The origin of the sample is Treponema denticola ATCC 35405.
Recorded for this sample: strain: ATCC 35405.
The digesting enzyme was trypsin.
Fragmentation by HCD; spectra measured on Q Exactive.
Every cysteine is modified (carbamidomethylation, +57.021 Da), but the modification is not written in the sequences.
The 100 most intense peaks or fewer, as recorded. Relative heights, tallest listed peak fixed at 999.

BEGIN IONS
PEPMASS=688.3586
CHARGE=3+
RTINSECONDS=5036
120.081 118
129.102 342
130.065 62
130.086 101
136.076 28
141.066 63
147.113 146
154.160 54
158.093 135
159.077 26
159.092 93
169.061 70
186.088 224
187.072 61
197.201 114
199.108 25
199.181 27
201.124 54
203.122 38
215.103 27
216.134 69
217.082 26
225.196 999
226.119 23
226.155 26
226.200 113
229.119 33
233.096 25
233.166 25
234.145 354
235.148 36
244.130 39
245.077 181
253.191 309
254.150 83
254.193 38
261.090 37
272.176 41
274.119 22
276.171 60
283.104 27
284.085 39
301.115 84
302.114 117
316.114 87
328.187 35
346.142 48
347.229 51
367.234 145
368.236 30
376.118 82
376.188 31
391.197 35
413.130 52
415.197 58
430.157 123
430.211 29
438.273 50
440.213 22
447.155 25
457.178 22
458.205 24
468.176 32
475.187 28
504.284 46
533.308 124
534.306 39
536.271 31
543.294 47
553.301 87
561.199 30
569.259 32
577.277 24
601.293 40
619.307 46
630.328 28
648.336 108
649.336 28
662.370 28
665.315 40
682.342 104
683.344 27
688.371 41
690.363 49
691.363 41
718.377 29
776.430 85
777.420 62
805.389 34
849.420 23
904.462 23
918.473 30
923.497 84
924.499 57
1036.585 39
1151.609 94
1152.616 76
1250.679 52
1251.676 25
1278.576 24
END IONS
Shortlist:
  [Delta:H(2)C(2)]-ILNADEMVDLFKDWISK (90%)
Theoretical neutral mass: 2062.0445 Da; Mass error: +4.6 ppm; Explained intensity: 80%; Bond coverage: 15 of 16; Protein match: Enolase (eno, Q73P50); Protein positions: 266-282; Taxon: Treponema denticola
Labelled peaks:
120.081 → imm F
129.102 → y1-H2O
130.086 → y1-NH3
147.113 → y1
158.093 → int. NA-CO
159.077 → int. AD-CO
159.092 → imm W
186.088 → int. NA
187.072 → int. AD
201.124 → int. IS
215.103 → int. VD
216.134 → y2-H2O
217.082 → int. DE-CO
225.196 → a2
226.200 → a2+i
229.119 → int. DL
233.096 → int. EM-CO
234.145 → y2
235.148 → y2+i
244.130 → int. KD
245.077 → int. DE
253.191 → b2
254.193 → b2+i
261.090 → int. EM
274.119 → int. DW-CO
276.171 → int. FK
301.115 → int. NAD
302.114 → int. DW
316.114 → int. ADE
328.187 → int. VDL
346.142 → int. MVD
347.229 → y3
367.234 → b3
368.236 → b3+i
376.118 → int. DEM
376.188 → int. DLF
391.197 → int. FKD
415.197 → int. DWI
430.157 → int. NADE
430.211 → int. KDW
438.273 → b4
447.155 → int. ADEM
475.187 → int. DEMV
504.284 → int. DLFK
533.308 → y4
536.271 → b5-NH3
543.294 → int. KDWI
553.301 → b5
577.277 → int. FKDW
630.328 → y5-H2O
648.336 → y5
649.336 → y5+i
665.315 → b6-NH3
682.342 → b6
683.344 → b6+i
776.430 → y6
923.497 → y7
924.499 → y7+i
1036.585 → y8
1151.609 → y9
1152.616 → y9+i
1250.679 → y10
1251.676 → y10+i